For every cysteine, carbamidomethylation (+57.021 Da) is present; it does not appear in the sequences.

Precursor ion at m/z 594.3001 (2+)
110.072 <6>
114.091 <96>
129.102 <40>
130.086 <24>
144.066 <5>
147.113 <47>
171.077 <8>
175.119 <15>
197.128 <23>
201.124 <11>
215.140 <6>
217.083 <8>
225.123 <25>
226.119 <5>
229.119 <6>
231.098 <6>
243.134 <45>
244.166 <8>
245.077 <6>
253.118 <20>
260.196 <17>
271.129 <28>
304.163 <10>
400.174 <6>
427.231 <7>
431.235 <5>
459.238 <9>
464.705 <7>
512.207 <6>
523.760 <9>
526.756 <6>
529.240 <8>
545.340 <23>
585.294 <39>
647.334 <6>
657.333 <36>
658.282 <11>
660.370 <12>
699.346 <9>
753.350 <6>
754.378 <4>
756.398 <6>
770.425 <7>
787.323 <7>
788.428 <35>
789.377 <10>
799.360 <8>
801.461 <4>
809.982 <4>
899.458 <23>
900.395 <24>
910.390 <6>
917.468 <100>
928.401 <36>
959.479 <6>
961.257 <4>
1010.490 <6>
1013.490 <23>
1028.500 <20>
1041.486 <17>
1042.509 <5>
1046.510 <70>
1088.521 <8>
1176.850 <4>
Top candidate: [Acetyl]-VEEQDREIK - 99%
Modified residues: acetylation on the N-terminus; Elemental formula: C49H82N14O20; Calculated monoisotopic mass: 1186.5830 Da; Mass error: +2.2 ppm; Cleavages seen: 8 of 8; Observed mass: 1186.586 Da; Residues whose order the peaks leave open: none
Annotation:
mz,ion
147.113,y1
260.196,y2
545.340,y4
660.370,y5
788.428,y6
917.468,y7
459.238,y7^2+
1046.510,y8
523.760,y8^2+
271.129,b2
400.174,b3
799.360,b6
928.401,b7
464.705,b7^2+
1041.486,b8
129.102,y1-H2O
130.086,y1-NH3
899.458,y7-H2O
1028.500,y8-H2O
253.118,b2-H2O
910.390,b7-H2O
114.091,a1
243.134,a2
1013.490,a8
585.294,prec-H2O^2+
529.240,internal-EQDR

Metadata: Sample: Homo sapiens. Sample conditions: clinical group: histologically normal; time: adult; material: testis; extract: SDS-PAGE gel protein fractionation; method: gel fractionation, LTQ Orbitrap Elite; fraction: 03. Cleaved with trypsin. Peptides were fragmented with HCD.